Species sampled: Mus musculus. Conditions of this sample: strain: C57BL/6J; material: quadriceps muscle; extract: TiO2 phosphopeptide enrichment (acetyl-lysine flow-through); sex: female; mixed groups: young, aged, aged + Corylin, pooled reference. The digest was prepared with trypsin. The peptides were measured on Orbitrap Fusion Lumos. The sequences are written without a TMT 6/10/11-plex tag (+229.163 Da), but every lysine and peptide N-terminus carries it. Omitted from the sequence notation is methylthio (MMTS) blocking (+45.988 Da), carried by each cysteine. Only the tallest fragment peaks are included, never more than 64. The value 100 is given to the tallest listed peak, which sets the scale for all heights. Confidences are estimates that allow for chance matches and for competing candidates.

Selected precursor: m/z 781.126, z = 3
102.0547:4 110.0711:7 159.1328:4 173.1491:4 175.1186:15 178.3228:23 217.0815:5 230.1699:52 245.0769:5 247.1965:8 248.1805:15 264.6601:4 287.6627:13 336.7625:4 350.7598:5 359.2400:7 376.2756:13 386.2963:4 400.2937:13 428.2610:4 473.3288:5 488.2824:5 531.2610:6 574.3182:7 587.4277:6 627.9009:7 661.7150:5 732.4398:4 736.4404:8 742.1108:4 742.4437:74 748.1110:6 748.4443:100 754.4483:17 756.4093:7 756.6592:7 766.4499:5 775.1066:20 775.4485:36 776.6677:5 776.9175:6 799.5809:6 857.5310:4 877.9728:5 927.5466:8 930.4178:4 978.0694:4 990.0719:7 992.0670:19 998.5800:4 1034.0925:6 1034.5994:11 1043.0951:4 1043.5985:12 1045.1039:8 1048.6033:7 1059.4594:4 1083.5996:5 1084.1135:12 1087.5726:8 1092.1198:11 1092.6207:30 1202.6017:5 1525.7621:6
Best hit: KLVPSRDQTLQEELAR, probability 99%
Formula: C96[13C]8H179N27[15N]2O31; Bonds covered: 9 of 15; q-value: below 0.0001; Protein: Alpha-actinin-3 (Actn3, O88990); Position in protein: 622-637
Interpreted peaks: 175.1186 = y1, 359.2400 = y3, 488.2824 = y4, 1087.5726 = y9, 1202.6017 = y10, 877.9728 = y15++, 587.4277 = b1, 350.7598 = b2++, 799.5809 = b3, 400.2937 = b3++, 627.9009 = b7++, 927.5466 = b12++, 992.0670 = b13++, 1048.6033 = b14++, 1525.7621 = y13-NH3, 775.4485 = precursor-NH3+++, 102.0547 = immonium E, 230.1699 = tag ion